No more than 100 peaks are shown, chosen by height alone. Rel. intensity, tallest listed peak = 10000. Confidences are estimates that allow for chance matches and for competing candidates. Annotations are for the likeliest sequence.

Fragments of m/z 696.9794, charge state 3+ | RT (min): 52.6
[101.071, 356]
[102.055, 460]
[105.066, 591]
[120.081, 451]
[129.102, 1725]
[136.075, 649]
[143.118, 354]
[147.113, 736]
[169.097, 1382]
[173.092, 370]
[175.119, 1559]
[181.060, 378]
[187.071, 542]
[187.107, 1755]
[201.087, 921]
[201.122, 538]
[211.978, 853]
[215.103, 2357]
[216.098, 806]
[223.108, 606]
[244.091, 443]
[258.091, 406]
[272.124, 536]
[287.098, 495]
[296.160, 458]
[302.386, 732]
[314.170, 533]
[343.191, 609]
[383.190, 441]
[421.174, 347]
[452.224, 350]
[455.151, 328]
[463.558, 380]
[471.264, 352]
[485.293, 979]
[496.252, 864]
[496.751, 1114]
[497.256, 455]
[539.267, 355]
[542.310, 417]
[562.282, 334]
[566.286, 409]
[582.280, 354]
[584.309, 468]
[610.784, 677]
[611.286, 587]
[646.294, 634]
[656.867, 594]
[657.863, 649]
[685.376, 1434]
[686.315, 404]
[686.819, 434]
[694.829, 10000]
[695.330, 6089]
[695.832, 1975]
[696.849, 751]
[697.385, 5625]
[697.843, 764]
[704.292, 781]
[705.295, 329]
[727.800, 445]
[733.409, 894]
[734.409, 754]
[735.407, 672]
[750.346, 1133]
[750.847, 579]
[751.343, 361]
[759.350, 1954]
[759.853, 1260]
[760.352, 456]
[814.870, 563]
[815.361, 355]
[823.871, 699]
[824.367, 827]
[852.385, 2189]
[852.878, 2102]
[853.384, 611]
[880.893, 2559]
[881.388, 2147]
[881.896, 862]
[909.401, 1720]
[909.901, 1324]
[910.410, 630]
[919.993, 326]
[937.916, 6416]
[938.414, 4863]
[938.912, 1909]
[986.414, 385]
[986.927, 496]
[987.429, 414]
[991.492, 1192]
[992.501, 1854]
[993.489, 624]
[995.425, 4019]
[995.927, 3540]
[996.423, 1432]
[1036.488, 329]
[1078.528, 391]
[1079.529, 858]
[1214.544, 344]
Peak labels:
175.119	y1+ +R
485.293	y4+ +GPR
685.376	y6+ +AE
343.191	y6++
582.280	y10++
610.784	y11++ +G
646.294	y12++ +A
694.829	y13++ +P
759.350	y14++ +E
823.871	y15++ +E
852.385	y16++ +G
880.893	y17++ +G
909.401	y18++ +G
937.916	y19++ +G
995.425	y20++ +D
215.103	b2+ +VD
272.124	b3+ +G
686.315	y13-NH3++
750.346	y14-H2O++
814.870	y15-H2O++
986.414	y20-H2O++
187.107	a2+
169.097	internal PA
173.092	internal AE-CO
187.071	internal GE
201.087	internal AE
216.098	internal AGS
244.091	internal GGE
287.098	internal DGGG
421.174	internal GSFE
102.055	imm E
120.081	imm F
611.286	y11++ M+1
686.819	y13-NH3++ M+1
695.330	y13++ M+1
695.832	y13++ M+2
750.847	y14-H2O++ M+1
751.343	y14-H2O++ M+2
759.853	y14++ M+1
760.352	y14++ M+2
815.361	y15-H2O++ M+1
824.367	y15++ M+1
852.878	y16++ M+1
853.384	y16++ M+2
881.388	y17++ M+1
881.896	y17++ M+2
909.901	y18++ M+1
910.410	y18++ M+2
938.414	y19++ M+1
938.912	y19++ M+2
986.927	y20-H2O++ M+1
987.429	y20-H2O++ M+2
995.927	y20++ M+1
996.423	y20++ M+2
Proposed peptide: VDGGGGEEPAGSFEDAEGPRR, confident
Calculated monoisotopic mass: 2087.9144 Da; Precursor mass error: +0.9 ppm; Share of listed intensity explained: 71%; Backbone bonds with an ion: 14 of 20; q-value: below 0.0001; Measured neutral mass: 2087.916 Da

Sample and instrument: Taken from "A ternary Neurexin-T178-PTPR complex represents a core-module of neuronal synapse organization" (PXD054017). Species listed for the study: Mus musculus and Rattus norvegicus. Conditions of this sample: material: brain membrane fraction; treatment: none (input membranes); method: Q Exactive HF-X, HCD top25. Protein cleavage by trypsin. The peptide ions were fragmented by HCD.